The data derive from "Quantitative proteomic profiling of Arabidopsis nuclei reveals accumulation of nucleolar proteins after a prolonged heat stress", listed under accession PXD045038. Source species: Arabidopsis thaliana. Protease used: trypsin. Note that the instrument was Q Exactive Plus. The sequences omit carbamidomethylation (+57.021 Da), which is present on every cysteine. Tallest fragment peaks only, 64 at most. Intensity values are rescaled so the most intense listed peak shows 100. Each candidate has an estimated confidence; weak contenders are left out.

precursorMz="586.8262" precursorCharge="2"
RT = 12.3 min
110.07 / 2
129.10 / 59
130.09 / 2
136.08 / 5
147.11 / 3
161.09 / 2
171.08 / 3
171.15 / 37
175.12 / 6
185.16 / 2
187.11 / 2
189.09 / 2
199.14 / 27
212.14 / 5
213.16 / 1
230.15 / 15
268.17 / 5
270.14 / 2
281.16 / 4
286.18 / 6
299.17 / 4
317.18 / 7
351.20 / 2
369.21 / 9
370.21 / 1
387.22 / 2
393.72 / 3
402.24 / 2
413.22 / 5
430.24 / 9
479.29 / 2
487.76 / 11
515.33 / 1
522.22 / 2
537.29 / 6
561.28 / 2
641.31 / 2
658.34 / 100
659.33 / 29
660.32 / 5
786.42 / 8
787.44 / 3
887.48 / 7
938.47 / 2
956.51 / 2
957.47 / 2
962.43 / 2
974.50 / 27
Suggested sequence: VVSTKPMPGTR 99%
Theoretical neutral mass: 1171.6383 Da
Matched intensity: 71%
Cleavages seen: 8 of 10
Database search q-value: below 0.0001
Stretches of unproven order: P8-T10
Marked peaks:
161.09 → int(ST-CO)
171.08 → int(ST-H2O)
171.15 → a2
175.12 → y1
187.11 → int(VS)
189.09 → int(ST)
199.14 → b2
212.14 → int(TK-H2O)
230.15 → int(TK)
268.17 → b3-H2O
286.18 → b3
299.17 → int(STK-H2O)
317.18 → int(STK)
369.21 → b4-H2O
387.22 → b4
393.72 → y7^2+
413.22 → y4-NH3
430.24 → y4
487.76 → y9^2+
515.33 → b5
537.29 → y10^2+
561.28 → y5
641.31 → y6-NH3
658.34 → y6
786.42 → y7
887.48 → y8
956.51 → y9-H2O
957.47 → y9-NH3
974.50 → y9